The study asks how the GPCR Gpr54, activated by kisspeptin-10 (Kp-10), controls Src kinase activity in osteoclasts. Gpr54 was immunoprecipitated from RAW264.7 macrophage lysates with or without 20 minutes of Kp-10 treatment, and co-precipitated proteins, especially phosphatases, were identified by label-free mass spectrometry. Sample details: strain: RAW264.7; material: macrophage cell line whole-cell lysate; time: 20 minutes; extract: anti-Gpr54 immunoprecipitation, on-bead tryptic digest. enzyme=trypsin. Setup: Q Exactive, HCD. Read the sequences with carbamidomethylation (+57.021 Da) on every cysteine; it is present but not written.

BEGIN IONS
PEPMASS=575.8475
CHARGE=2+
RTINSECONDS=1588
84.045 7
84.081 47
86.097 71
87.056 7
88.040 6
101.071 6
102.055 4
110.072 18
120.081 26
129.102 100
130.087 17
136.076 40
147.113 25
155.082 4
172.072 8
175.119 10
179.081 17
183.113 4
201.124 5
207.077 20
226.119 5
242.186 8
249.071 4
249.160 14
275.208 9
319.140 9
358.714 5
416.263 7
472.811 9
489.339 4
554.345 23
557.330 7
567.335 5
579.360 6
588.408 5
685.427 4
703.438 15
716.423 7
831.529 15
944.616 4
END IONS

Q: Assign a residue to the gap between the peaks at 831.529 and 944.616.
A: Gap of 113.087 observed, consistent with residue mass 113.084 for leucine or isoleucine (L/I).

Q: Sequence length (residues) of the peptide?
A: Residues: 9.

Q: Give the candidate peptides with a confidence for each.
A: {"[+43.0058]-YLKDVTLKK": "very likely"}

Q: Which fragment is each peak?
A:
| m/z | ion |
|---|---|
| 129.102 | y1-H2O |
| 86.097 | Imm-L/I |
| 84.081 | Imm-K-NH3 |
| 136.076 | Imm-Y |
| 147.113 | y1 |
| 207.077 | b1 |
| 130.087 | y1-NH3 |
| 179.081 | a1 |
| 831.529 | y7 |
| 703.438 | y6 |
| 275.208 | y2 |
| 472.811 | y8^2 |
| 242.186 | LK internal |
| 88.040 | Imm-D |
| 588.408 | y5 |
| 201.124 | VT internal |
| 567.335 | precursor-NH3^2 |
| 183.113 | VT-H2O internal |
| 685.427 | y6-H2O |
| 489.339 | y4 |
| 944.616 | y8 |

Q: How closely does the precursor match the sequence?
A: The calculated m/z is 575.8452, so the error is +4.1 ppm.

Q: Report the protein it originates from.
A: Large ribosomal subunit protein uL22 (Rpl17, Q9CPR4), residues 47 to 55; number of other genes with the same peptide: 2.